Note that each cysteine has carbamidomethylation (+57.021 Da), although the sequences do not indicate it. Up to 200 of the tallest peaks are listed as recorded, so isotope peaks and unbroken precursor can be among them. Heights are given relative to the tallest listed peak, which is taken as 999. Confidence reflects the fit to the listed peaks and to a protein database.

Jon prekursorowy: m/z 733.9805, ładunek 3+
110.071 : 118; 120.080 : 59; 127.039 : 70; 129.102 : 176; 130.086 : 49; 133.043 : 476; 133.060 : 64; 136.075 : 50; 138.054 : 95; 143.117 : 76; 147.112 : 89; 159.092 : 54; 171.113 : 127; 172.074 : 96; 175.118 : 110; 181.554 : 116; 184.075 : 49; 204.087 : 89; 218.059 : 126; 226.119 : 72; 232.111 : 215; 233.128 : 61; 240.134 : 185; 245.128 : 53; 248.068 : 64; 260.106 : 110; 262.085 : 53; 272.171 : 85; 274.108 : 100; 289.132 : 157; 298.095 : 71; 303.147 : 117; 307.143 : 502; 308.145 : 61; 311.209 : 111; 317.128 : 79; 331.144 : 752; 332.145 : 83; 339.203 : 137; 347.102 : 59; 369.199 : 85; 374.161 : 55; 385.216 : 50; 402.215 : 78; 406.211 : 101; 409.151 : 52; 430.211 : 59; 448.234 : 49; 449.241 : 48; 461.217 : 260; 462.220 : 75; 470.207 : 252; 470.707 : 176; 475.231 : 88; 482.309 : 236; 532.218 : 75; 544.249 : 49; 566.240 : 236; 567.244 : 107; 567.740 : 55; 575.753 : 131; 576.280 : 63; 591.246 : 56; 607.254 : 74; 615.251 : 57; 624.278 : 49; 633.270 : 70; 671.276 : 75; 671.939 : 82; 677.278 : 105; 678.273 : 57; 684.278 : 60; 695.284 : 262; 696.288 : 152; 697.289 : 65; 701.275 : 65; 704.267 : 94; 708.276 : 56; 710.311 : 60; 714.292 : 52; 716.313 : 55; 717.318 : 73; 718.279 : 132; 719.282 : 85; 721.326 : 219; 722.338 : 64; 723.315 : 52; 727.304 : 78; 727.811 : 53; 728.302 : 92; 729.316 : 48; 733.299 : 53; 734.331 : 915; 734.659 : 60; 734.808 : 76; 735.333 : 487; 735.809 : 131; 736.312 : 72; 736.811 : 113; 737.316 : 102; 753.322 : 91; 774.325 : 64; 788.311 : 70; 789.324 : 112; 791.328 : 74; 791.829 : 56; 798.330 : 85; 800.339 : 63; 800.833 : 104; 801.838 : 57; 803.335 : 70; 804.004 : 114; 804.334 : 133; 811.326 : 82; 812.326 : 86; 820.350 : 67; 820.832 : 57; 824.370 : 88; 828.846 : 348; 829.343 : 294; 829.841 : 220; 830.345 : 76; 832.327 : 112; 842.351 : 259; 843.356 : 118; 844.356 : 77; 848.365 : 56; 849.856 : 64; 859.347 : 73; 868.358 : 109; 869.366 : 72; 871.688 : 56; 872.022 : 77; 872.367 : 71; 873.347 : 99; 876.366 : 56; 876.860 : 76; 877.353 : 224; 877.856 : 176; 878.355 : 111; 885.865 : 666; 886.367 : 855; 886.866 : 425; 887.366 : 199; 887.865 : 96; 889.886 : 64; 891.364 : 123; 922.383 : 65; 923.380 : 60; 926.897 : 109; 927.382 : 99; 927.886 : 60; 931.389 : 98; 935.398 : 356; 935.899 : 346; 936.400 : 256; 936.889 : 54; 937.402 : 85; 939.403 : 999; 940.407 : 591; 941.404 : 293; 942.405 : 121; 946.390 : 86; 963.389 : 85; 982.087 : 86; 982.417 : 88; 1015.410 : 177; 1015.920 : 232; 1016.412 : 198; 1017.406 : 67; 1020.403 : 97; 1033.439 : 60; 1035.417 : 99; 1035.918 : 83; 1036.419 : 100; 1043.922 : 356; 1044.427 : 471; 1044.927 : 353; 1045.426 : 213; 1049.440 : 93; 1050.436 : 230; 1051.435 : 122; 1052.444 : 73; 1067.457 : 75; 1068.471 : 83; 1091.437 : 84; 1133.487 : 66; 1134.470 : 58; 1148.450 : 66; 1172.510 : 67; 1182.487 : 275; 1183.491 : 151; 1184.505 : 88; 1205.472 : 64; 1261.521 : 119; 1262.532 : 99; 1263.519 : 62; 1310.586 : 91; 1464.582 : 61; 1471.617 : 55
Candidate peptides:
1. LGCVNGECKDQPFECVCK (confidence 0.99)
Elemental formula: C89H142N26O31S4 | Error: -0.9 ppm | Matched intensity: 62% | Precursor neutral mass: 2198.920 Da
Explained peaks:
immonium F	120.080
y1-H2O	129.102
y1-NH3	130.086
immonium C(cam)	133.043
a2	143.117
y1	147.112
b2	171.113
internal GC	218.059
internal QP	226.119
internal CV-CO	232.111
internal PF	245.128
internal CV	260.106
y2-H2O	289.132
a3	303.147
y2	307.143
y2 iso1	308.145
internal GCV	317.128
b3	331.144
b3 iso1	332.145
internal GEC	347.102
a4	402.215
y3	406.211
b4	430.211
y7++	470.207
y7++ iso1	470.707
internal CKDQ	532.218
b5	544.249
y4	566.240
y4 iso1	567.244
internal PFECV	633.270
b12-NH3++	671.276
y5-H2O	677.278
y5	695.284
y17+++	696.288
y11-NH3++	727.304
y11-NH3++ iso1	727.811
prec-NH3+++	728.302
y11++	735.809
y11++ iso1	736.312
y11++ iso2	736.811
y11++ iso3	737.316
b13++	753.322
y12-H2O++	791.328
y12-H2O++ iso1	791.829
y12++	800.339
y13++	828.846
y13++ iso1	829.343
y13++ iso2	829.841
y13++ iso3	830.345
y6	842.351
y6 iso1	843.356
y6 iso2	844.356
y14-H2O++	876.860
y14-NH3++	877.353
y14-NH3++ iso1	877.856
y14-NH3++ iso2	878.355
y14++	885.865
y14++ iso1	886.367
y14++ iso2	886.866
y14++ iso3	887.366
y7-NH3	922.383
y7-NH3 iso1	923.380
y15++	935.398
y15++ iso1	935.899
y15++ iso2	936.400
y7	939.403
y7 iso1	940.407
y7 iso2	941.404
y7 iso3	942.405
y16++	1015.410
y16++ iso1	1015.920
y16++ iso2	1016.412
y17-NH3++	1035.417
y17-NH3++ iso1	1035.918
y17-NH3++ iso2	1036.419
y17++	1043.922
y17++ iso1	1044.427
y17++ iso2	1044.927
y17++ iso3	1045.426
y8-H2O	1049.440
y8-NH3	1050.436
y8-NH3 iso1	1051.435
y8-NH3 iso2	1052.444
y8	1067.457
y9	1182.487
y9 iso1	1183.491
b11	1261.521
b11 iso1	1262.532
y10	1310.586

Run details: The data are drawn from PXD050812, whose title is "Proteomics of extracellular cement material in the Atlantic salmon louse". The sample is from Lepeophtheirus salmonis. The study characterises major vault protein paralogues in the salmon louse and their expression across tissues. A single gel band at about 100 kDa from cement of adult female lice was analysed by proteomics to identify the protein. Experimental condition: material: cement (egg string material); time: adult female; extract: SDS-PAGE gel band at 100 kDa. Protease for the digest: trypsin. Instrument: Orbitrap Eclipse; fragmentation: HCD.